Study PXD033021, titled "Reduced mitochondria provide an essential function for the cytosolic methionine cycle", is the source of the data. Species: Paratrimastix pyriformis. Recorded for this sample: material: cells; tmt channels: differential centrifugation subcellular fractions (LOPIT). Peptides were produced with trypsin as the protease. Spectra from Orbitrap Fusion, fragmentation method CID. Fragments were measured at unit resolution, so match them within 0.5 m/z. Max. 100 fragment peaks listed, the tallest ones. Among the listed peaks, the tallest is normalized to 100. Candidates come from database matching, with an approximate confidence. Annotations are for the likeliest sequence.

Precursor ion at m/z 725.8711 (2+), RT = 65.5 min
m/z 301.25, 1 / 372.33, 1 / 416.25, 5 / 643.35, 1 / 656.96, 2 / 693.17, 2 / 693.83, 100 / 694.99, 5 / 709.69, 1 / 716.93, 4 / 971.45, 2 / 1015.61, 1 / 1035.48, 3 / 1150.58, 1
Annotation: [(301.25, "b1+"), (372.33, "b2+"), (416.25, "y4+"), (716.93, "prec-H2O++"), (1035.48, "b8+"), (1150.58, "y11+")]
Proposed peptides: {"[TMT6plex]-AAMM[Oxidation]AAQDVAAR": "tentative", "[TMT6plex]-AAM[Oxidation]MAAQDVAAR": "speculative"}
Neutral mass: 1449.728 Da